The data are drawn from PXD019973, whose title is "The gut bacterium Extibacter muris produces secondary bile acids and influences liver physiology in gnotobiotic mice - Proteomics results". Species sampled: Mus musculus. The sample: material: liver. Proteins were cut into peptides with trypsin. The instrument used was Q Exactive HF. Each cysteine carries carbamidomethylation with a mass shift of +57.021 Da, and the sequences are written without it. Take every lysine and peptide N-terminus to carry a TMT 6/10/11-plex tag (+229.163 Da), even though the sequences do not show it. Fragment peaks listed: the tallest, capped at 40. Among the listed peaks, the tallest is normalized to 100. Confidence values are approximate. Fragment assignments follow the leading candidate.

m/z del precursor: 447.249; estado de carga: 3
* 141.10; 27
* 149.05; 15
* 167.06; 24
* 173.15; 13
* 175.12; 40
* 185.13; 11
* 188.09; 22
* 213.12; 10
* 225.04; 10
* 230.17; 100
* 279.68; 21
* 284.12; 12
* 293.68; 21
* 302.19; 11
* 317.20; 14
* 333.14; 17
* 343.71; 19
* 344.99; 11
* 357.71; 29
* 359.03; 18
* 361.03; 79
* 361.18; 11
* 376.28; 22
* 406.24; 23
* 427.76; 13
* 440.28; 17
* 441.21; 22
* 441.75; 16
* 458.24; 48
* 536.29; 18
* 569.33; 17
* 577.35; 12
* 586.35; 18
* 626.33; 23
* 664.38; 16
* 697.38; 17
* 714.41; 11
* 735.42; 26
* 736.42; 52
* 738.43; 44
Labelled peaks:
175.12,y1+ +R
361.18,y3+ +GE
458.24,y4+ +P
626.33,y6+ +PA
586.35,b3+ +RAE
293.68,b3++
714.41,b4+ +Q
357.71,b4++
406.24,b5++ +P
441.75,b6++ +A
441.21,y4-NH3+
440.28,b2-NH3+
569.33,b3-NH3+
697.38,b4-NH3+
284.12,internal PGE
230.17,tag ion
Match: RAEQPAPGER (99%)
Mods: only the fixed ones
Protein's organism: Mus musculus
Measured neutral mass: 1338.725 Da
Order not fixed by the main ion series: R1-E3, G8-E9